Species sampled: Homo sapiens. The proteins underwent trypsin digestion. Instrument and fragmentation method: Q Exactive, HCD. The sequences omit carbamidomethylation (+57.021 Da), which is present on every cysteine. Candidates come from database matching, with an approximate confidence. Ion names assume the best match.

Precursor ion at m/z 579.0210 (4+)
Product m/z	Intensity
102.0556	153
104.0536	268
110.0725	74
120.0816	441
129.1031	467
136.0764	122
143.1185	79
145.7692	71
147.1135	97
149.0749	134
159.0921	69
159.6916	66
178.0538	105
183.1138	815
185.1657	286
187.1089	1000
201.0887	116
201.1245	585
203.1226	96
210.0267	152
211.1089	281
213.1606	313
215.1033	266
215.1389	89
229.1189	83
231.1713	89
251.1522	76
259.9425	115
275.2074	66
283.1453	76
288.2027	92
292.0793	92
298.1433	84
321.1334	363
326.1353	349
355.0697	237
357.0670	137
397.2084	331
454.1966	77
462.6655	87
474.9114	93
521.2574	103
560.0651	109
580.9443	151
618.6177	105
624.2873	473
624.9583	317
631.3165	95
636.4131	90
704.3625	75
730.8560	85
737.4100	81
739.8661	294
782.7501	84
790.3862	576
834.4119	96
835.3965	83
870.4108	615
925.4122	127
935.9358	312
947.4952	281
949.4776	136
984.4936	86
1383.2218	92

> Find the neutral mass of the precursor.
2312.055 Da, calculated as (m/z − 1.00728) × 4.

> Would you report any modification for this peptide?
No modification to report.

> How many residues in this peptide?
Number of residues: 19.

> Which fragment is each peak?
102.06 = a1 | 104.05 = imm(M) | 110.07 = imm(H) | 120.08 = imm(F) | 129.10 = y1-H2O | 147.11 = y1 | 201.12 = a2 | 211.11 = b2-H2O | 229.12 = b2 | 275.21 = y2 | 326.14 = b3-H2O | 624.29 = y15 3+ | 636.41 = y5 | 704.36 = y11 2+ | 730.86 = y12-H2O 2+ | 739.87 = y12 2+ | 790.39 = y13 2+ | 870.41 = y14 2+ | 935.94 = y15 2+

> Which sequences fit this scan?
{"EVDVMCTAFHDNEETFLKK": "very strong, 99%"}

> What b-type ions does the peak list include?
b2.

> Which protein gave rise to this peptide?
Albumin (ALB, P02768), residues 143 to 161.

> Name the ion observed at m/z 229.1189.
Ion b2 is the peak at m/z 229.1189: the first 2 residues (EV), charge 1+.